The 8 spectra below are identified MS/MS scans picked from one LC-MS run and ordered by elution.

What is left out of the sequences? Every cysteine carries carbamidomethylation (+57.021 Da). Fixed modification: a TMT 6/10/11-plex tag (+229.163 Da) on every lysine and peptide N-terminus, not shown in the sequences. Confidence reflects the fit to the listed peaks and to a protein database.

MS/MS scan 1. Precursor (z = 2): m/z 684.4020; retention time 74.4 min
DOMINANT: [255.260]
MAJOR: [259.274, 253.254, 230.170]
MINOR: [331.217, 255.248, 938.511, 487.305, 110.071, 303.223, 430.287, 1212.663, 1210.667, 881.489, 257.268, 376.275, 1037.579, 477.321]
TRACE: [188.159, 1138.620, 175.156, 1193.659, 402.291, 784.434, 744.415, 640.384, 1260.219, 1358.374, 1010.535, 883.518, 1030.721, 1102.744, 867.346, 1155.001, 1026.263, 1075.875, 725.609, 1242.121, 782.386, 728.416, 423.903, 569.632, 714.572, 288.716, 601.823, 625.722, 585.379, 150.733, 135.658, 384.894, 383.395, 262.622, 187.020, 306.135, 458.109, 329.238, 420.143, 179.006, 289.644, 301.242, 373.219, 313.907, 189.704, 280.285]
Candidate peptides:
#1 TVGPGSYTK (confident)
Mass error: +2.4 ppm | Bonds covered: 7 of 8 | Neutral mass: 1366.789 Da
Marked peaks: y1 376.28; y2 477.32; y3 640.38; y5 784.43; y6 881.49; y7 938.51; y8 1037.58; b1 331.22; b2 430.29; b3 487.31; b6 728.42; a1 303.22; a2 402.29; tag ion 230.17

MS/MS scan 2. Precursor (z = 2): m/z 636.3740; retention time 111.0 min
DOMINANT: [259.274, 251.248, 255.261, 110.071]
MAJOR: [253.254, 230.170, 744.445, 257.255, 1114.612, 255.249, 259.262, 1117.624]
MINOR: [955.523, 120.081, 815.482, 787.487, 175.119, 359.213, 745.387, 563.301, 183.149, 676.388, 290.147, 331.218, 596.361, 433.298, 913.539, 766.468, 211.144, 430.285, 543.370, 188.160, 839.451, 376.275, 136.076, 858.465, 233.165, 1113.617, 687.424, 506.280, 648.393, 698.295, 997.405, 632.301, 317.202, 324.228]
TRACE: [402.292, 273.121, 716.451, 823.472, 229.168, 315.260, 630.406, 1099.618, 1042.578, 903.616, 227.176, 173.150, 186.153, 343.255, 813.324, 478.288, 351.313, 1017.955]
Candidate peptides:
#1 EFGLYGK (fairly confident)
Mass error: +0.6 ppm | Bonds covered: 6 of 6 | Neutral mass: 1270.733 Da
Marked peaks: y1 376.28; y2 433.30; y3 596.36; y5 766.47; y6 913.54; b1 359.21; b2 506.28; b3 563.30; b4 676.39; b5 839.45; a1 331.22; a2 478.29; a4 648.39; imm F 120.08; imm Y 136.08; tag ion 230.17
Likely interfering peptide: SLLSGGAHPILLNDDR, charge 3, m/z 636.36; its peaks: y1 175.12; y2 290.15; b2 430.29; b3 543.37; b4 630.41; y5 632.30; b5 687.42; b6 744.45; y6 745.39; b7 815.48; y7 858.47; y8 955.52

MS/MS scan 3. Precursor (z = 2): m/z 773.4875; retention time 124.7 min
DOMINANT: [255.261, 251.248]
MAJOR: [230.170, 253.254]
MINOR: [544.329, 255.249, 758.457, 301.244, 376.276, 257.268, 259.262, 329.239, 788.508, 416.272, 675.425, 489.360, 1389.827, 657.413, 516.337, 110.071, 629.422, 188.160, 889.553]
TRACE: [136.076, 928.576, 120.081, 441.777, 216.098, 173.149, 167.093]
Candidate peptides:
#1 VSQITLGEIK (confident)
Mass error: +3.9 ppm | Bonds covered: 9 of 9 | Neutral mass: 1544.960 Da
Marked peaks: y1 376.28; y2 489.36; y4 675.43; y5 788.51; y6 889.55; b1 329.24; b2 416.27; b3 544.33; b4 657.41; b5 758.46; b7 928.58; a1 301.24; a3 516.34; a4 629.42; tag ion 230.17

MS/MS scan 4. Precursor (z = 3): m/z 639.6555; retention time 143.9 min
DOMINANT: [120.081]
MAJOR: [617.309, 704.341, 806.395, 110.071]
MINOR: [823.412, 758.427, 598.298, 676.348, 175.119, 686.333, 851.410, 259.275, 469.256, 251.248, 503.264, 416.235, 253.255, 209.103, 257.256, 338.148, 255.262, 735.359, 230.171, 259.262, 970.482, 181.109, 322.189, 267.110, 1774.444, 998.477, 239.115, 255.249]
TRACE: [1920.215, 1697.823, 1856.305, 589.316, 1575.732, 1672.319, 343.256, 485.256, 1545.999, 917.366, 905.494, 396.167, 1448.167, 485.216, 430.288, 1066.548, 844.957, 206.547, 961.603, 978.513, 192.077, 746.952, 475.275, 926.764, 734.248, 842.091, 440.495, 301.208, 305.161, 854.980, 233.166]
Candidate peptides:
#1 ADSNSFFIAHEFFR (confident)
Mass error: +1.4 ppm | Bonds covered: 13 of 13 | Neutral mass: 1915.945 Da
Marked peaks: y1 175.12; y2 322.19; y3 469.26; y4 598.30; y5 735.36; y6 806.40; y8 1066.55; b1 301.21; b2 416.24; b3 503.26; b4 617.31; b5 704.34; b6 851.41; b7 998.48; y2-17 305.16; b3-18 485.26; b5-18 686.33; a3 475.28; a4 589.32; a5 676.35; a6 823.41; a7 970.48; internal AH-28 181.11; internal AH 209.10; internal HE-28 239.12; internal HE 267.11; internal AHE 338.15; internal AHEF 485.22; imm H 110.07; imm F 120.08; tag ion 230.17

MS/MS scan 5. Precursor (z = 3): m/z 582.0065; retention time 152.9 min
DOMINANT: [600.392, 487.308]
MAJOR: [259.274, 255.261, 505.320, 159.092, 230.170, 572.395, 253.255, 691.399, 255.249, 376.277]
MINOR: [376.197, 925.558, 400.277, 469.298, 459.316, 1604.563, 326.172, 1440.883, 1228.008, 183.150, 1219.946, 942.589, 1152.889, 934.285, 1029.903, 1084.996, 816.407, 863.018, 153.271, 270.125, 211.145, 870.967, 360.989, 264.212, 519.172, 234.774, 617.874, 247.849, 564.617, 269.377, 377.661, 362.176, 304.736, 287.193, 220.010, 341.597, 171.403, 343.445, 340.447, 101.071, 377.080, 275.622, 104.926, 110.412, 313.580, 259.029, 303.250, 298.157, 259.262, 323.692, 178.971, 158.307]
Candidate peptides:
#1 GISLPLDQWEK (confident)
Mass error: +0.2 ppm | Bonds covered: 8 of 10 | Neutral mass: 1742.998 Da
Marked peaks: y1 376.28; y2 505.32; y3 691.40; b1 287.19; b2 400.28; b3 487.31; b4 600.39; b7 925.56; b3-18 469.30; a3 459.32; a4 572.40; internal PLD 326.17; imm Q 101.07; imm W 159.09; tag ion 230.17

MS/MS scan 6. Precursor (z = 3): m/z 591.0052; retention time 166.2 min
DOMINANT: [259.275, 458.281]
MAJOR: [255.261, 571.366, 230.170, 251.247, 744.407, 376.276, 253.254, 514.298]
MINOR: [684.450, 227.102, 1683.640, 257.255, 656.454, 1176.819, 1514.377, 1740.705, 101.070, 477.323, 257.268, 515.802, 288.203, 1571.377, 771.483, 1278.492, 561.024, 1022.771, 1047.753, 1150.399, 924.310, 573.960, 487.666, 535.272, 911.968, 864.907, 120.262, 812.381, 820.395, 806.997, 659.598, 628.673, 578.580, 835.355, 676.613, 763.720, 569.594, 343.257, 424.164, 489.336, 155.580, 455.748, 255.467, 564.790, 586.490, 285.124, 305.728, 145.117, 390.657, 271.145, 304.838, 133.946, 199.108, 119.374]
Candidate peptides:
#1 LDLISQQMVPELR (confident)
Mass error: +1.4 ppm | Bonds covered: 8 of 12 | Neutral mass: 1769.994 Da
Marked peaks: y2 288.20; y4 514.30; y6 744.41; b1 343.26; b2 458.28; b3 571.37; b4 684.45; b5 771.48; y9-18^2+ 535.27; a4 656.45; imm Q 101.07; tag ion 230.17

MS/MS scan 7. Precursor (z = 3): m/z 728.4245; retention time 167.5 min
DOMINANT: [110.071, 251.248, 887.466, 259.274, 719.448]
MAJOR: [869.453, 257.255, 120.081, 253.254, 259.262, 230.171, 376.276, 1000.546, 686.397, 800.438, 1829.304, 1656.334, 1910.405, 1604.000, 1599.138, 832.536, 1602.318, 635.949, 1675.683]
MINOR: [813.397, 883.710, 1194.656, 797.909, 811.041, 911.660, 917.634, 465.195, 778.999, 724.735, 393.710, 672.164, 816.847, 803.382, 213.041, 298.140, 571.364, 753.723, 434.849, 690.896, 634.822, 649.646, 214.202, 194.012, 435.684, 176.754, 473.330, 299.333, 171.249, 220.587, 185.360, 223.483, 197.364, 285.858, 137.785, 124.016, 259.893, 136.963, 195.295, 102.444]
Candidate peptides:
#1 ILDDNSIITHLETLK (fairly confident)
Mass error: -4.5 ppm | Bonds covered: 8 of 14 | Neutral mass: 2182.252 Da
Marked peaks: y1 376.28; y4 719.45; y5 832.54; b3 571.36; b4 686.40; b5 800.44; b6 887.47; b7 1000.55; b6-18 869.45; imm H 110.07; tag ion 230.17

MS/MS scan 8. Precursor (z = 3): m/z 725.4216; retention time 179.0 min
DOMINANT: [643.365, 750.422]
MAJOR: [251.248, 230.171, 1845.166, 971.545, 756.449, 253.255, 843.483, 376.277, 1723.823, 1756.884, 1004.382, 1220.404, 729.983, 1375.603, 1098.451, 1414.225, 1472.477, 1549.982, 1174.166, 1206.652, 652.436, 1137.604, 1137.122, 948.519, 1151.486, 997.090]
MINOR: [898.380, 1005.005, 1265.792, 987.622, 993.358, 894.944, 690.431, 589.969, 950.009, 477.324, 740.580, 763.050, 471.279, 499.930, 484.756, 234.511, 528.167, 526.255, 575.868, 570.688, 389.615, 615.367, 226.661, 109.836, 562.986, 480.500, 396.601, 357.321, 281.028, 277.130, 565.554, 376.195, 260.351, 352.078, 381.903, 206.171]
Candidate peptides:
#1 GENLLSQIIQVSADTK (fairly confident)
Mass error: +3.2 ppm | Bonds covered: 7 of 15 | Neutral mass: 2173.243 Da
Marked peaks: y1 376.28; y2 477.32; y5 750.42; b4 643.37; b5 756.45; b6 843.48; b7 971.55; a4 615.37; tag ion 230.17

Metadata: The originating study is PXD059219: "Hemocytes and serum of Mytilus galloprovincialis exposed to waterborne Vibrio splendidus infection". The sample comes from Mytilus galloprovincialis. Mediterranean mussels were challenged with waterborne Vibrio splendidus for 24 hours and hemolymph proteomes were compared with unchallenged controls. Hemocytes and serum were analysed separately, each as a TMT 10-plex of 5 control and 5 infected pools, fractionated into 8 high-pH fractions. Recorded for this sample: run type: fraction series; material: hemocytes; tmt mix: 5 control and 5 Vibrio splendidus infected pools; fraction: high pH fraction 6. The protease used was trypsin. MS instrument: LTQ Orbitrap Elite.